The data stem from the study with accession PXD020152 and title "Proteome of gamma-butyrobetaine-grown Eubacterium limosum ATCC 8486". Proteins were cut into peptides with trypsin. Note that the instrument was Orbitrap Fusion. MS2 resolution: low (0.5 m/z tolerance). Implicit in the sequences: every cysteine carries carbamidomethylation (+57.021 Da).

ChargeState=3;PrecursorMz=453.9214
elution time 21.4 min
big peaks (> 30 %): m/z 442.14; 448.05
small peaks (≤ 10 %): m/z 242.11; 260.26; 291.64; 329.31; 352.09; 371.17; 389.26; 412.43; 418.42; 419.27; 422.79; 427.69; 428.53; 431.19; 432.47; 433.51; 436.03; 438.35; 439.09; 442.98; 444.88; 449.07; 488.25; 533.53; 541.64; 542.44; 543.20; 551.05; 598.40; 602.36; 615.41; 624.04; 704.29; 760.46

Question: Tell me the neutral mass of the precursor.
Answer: The neutral mass is 1358.742 Da, from (m/z − 1.00728) × 3.

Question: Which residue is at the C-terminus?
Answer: Lysine, i.e. K.

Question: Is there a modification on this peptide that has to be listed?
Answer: No, none.

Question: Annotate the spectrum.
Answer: y2 (260.26), b8-H2O²⁺ (427.69), prec-H2O³⁺ (448.05), y5 (602.36)

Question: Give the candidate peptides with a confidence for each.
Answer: LKEQTGTNVEIK
Match confidence: confident, 99%
Competing matches: nothing close

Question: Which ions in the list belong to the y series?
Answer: y2 and y5.

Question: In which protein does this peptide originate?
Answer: Amino acid ABC transporter substrate-binding protein (B2M23_15630, A0AAC9W486), residues 166 to 177 (shared; other genes: 2).